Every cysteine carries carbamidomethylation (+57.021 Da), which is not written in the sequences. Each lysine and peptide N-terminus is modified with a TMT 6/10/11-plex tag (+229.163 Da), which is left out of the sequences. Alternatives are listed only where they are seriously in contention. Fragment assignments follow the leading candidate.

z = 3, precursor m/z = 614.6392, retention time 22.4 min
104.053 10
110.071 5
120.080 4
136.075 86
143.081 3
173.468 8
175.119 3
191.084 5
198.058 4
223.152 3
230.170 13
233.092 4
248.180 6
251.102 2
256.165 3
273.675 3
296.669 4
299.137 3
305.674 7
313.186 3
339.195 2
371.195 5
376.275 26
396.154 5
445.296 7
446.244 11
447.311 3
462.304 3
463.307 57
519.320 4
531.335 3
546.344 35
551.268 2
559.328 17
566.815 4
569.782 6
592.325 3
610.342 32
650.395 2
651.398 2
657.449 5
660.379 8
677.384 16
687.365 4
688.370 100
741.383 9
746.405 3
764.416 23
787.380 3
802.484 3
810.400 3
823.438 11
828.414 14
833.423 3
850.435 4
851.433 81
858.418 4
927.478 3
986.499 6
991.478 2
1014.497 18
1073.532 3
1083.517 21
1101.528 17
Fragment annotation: 376.275 -> y1, 463.307 -> y2, 610.342 -> y3, 305.674 -> y3++, 741.383 -> y4, 371.195 -> y4++, 828.414 -> y5, 991.478 -> y6, 446.244 -> b2, 559.328 -> b3, 688.370 -> b4, 851.433 -> b5, 1014.497 -> b6, 1101.528 -> b7, 445.296 -> y2-H2O, 223.152 -> y2-H2O++, 546.344 -> y3-CH4SO, 592.325 -> y3-H2O, 273.675 -> y3-CH4SO++, 296.669 -> y3-H2O++, 677.384 -> y4-CH4SO, 339.195 -> y4-CH4SO++, 764.416 -> y5-CH4SO, 810.400 -> y5-H2O, 927.478 -> y6-CH4SO, 833.423 -> b5-H2O, 1083.517 -> b7-H2O, 531.335 -> a3, 660.379 -> a4, 823.438 -> a5, 986.499 -> a6, 1073.532 -> a7, 233.092 -> internal YS-H2O, 251.102 -> internal YS, 104.053 -> imm(M), 136.075 -> imm(Y), 230.170 -> cleaved tag
Putative peptide: SELEYYSMM[Oxidation]SK - confident, 99%
Intensity explained: 87%; Backbone bonds with an ion: 9 of 10; Neutral mass: 1840.896 Da; Order taken from the database: S1-E2

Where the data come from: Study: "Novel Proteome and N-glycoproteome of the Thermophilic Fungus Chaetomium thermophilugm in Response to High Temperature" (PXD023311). Taxon: Thermochaetoides thermophila. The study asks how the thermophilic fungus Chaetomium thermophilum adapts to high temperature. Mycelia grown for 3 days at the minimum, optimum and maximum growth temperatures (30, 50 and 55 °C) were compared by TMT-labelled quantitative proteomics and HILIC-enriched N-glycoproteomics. The sample: strain: CGMCC 3.17990; material: mycelium; medium: CCM medium; time: 3 days growth; temperature: 30, 50 and 55 °C mixed in one TMT set; fraction: 1. Digest: trypsin. MS/MS on Q Exactive Plus, fragmentation by HCD.